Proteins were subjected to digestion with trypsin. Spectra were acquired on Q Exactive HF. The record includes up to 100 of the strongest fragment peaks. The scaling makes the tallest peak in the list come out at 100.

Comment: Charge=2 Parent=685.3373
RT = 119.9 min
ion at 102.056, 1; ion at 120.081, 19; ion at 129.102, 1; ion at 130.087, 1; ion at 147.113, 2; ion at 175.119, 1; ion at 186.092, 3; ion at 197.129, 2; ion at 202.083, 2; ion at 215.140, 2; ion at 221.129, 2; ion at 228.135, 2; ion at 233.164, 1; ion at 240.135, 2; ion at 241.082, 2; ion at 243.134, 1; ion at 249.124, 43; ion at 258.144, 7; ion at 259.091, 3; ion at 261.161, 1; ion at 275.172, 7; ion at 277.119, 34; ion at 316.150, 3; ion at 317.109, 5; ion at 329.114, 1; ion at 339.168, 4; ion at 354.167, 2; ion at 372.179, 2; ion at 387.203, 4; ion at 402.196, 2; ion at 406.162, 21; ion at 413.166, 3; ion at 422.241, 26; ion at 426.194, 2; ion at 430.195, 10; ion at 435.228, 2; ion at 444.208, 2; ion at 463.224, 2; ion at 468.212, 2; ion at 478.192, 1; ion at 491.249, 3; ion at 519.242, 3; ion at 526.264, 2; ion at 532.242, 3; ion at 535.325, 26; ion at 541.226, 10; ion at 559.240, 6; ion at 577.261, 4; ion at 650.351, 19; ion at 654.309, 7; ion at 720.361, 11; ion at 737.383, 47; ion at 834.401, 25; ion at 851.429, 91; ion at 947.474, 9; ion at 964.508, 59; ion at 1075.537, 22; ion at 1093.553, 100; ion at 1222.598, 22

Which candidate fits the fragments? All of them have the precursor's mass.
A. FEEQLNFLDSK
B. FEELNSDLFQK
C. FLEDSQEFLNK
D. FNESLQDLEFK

B. b and y ions matched in the spectrum: 6 for A, 13 for B, 4 for C and 3 for D.

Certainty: 99%
Peak labels: {"102.056": "imm E", "120.081": "imm F", "129.102": "y1-H2O", "130.087": "y1-NH3", "147.113": "y1", "202.083": "NS internal", "215.140": "EL-CO internal", "228.135": "LN internal", "233.164": "LF-CO internal", "241.082": "EE-H2O internal", "243.134": "EL internal", "249.124": "a2", "258.144": "y2-NH3", "259.091": "EE internal", "261.161": "LF internal", "275.172": "y2", "277.119": "b2", "316.150": "SDL internal", "317.109": "NSD internal", "354.167": "EEL-H2O internal", "372.179": "EEL internal", "406.162": "b3", "422.241": "y3", "430.195": "LNSD internal", "444.208": "ELNS internal", "491.249": "a4", "519.242": "b4", "535.325": "y4", "650.351": "y5", "720.361": "y6-NH3", "737.383": "y6", "834.401": "y7-NH3", "851.429": "y7", "964.508": "y8", "1075.537": "y9-H2O", "1093.553": "y9", "1222.598": "y10"}